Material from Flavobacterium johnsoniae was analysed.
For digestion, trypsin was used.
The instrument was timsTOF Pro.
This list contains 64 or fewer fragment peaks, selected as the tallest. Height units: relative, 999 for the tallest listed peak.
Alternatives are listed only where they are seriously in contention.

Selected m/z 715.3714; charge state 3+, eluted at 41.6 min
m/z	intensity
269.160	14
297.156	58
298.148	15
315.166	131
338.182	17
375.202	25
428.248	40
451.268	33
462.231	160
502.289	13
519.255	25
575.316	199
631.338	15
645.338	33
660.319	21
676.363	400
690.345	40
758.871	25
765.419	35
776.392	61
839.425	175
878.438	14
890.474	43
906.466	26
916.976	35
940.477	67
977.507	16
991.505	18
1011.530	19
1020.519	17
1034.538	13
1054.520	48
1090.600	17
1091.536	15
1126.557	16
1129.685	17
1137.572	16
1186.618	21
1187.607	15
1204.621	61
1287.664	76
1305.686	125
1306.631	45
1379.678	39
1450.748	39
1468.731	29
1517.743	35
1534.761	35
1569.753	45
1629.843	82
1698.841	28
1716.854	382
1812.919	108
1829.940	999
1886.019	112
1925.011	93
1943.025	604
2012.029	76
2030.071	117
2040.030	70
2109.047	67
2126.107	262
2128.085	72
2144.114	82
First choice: NSIISLHPDINTYTISEAR
ID confidence: 0.50
Competing matches: NSILSLHPDINTYTISEAR, 0.50
Leucine and isoleucine cannot be told apart here.
Assigned peaks for the first candidate: b3-18 at 297.156, b3 at 315.166, int SLH at 338.182, y3 at 375.202, b4 at 428.248, int ISLH at 451.268, y4 at 462.231, y9-17^2 at 519.255, y5 at 575.316, y6 at 676.363, y12^2 at 690.345, y13^2 at 758.871, b7 at 765.419, b14-18^2 at 776.392, y7 at 839.425, y16-18^2 at 906.466, y8 at 940.477, b9 at 977.507, y9 at 1054.520, b10 at 1090.600, b11-18 at 1186.618, b11-17 at 1187.607, b11 at 1204.621, b12-18 at 1287.664, b12 at 1305.686, y12 at 1379.678, b13-18 at 1450.748, b13 at 1468.731, y14 at 1629.843, y15-18 at 1698.841, y15 at 1716.854, y16-17 at 1812.919, y16 at 1829.940, y17-18 at 1925.011, y17 at 1943.025, y18-18 at 2012.029, y18 at 2030.071